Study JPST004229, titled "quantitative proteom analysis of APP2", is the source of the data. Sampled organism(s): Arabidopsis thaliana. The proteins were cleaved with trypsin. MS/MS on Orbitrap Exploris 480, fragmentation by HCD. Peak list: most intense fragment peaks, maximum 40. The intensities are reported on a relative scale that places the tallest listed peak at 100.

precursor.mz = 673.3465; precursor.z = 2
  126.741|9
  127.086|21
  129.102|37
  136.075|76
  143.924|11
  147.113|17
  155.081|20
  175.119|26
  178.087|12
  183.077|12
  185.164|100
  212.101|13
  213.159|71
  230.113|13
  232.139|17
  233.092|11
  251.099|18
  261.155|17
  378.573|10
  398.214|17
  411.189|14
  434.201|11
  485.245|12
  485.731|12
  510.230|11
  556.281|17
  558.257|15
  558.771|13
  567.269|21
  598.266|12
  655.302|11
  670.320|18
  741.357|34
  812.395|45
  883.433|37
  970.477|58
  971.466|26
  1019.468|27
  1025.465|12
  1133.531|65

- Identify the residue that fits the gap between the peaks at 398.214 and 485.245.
  Here the gap is 87.031, a match for serine (S) with its residue mass of 87.032.

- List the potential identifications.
  LVYSAAANASHNK (99%)

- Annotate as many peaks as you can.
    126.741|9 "unknown"
  127.086|21 "unknown"
  129.102|37 "y1-H2O"
  136.075|76 "Imm-Y"
  143.924|11 "unknown"
  147.113|17 "y1"
  155.081|20 "unknown"
  175.119|26 "unknown"
  178.087|12 "unknown"
  183.077|12 "unknown"
  185.164|100 "a2"
  212.101|13 "int. SAA-H2O"
  213.159|71 "b2"
  230.113|13 "int. SAA"
  232.139|17 "unknown"
  233.092|11 "int. YS-H2O"
  251.099|18 "int. YS"
  261.155|17 "y2"
  378.573|10 "unknown"
  398.214|17 "y3"
  411.189|14 "unknown"
  434.201|11 "unknown"
  485.245|12 "y4"
  485.731|12 "y10²⁺"
  510.230|11 "unknown"
  556.281|17 "y5"
  558.257|15 "y11-H2O²⁺"
  558.771|13 "unknown"
  567.269|21 "y11²⁺"
  598.266|12 "unknown"
  655.302|11 "unknown"
  670.320|18 "y6"
  741.357|34 "y7"
  812.395|45 "y8"
  883.433|37 "y9"
  970.477|58 "y10"
  971.466|26 "unknown"
  1019.468|27 "unknown"
  1025.465|12 "unknown"
  1133.531|65 "y11"

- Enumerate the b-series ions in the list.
  b2.